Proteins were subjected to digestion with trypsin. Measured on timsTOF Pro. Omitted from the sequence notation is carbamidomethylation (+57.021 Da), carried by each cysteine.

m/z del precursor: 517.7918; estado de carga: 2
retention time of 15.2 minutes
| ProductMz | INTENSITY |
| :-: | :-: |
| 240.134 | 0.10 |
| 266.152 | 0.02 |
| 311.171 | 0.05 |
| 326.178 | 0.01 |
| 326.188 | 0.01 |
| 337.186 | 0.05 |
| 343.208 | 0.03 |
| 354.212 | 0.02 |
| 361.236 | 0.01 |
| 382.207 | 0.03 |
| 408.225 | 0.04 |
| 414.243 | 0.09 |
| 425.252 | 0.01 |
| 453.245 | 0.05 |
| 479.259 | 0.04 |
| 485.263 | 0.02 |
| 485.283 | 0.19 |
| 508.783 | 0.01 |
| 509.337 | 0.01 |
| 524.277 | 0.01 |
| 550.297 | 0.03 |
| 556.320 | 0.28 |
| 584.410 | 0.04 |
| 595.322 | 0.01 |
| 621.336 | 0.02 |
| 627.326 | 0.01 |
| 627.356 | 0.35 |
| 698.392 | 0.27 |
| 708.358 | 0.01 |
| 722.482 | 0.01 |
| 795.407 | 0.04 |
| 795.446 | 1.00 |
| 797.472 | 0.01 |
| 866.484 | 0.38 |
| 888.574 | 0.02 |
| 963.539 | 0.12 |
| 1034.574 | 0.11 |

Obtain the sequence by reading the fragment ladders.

The uncharged mass of the precursor at m/z 517.7918 (2+) is 1033.569 Da.

y ladder, read from the C-terminal end, beginning with water plus a proton (19.018):
y? 343.208: +324.190 = an unread stretch
y? 414.243: +71.035 = A
y? 485.283: +71.040 = A
y? 556.320: +71.037 = A
y? 627.356: +71.036 = A
y? 698.392: +71.036 = A
y? 795.446: +97.054 = P
y? 866.484: +71.038 = A
y? 963.539: +97.055 = P
Last y ion to whole peptide (MH+): 71.04 = A

The b series goes from the N-terminus, and its starting value is a proton (1.007):
b? 240.134: +239.127 = an unread stretch
b? 337.186: +97.052 = P
b? 408.225: +71.039 = A
b? 479.259: +71.034 = A
b? 550.297: +71.038 = A
b? 621.336: +71.039 = A

These singly charged ions give only part of the sequence: APAPAAAAA{324.190}.

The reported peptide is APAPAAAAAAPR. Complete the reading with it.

324.190 = APR (calculated 324.191)
The whole peptide comes to 1033.567 Da, against 1033.569 measured.

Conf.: secure
Interpreted peaks: 795.446 -> y9+, 866.484 -> y10+, 627.356 -> y7+, 556.320 -> y6+, 698.392 -> y8+, 485.283 -> y5+, 963.539 -> y11+, 1034.574 -> parent+, 240.134 -> b3+, 414.243 -> y4+, 311.171 -> int. APAA, 337.186 -> b4+, 453.245 -> int. PAAAAA, 408.225 -> b5+, 479.259 -> b6+, 382.207 -> int. PAAAA, 343.208 -> y3+, 550.297 -> b7+, 621.336 -> b8+, 266.152 -> int. PAP, 326.178 -> y3-NH3+, 508.783 -> parent-H2O++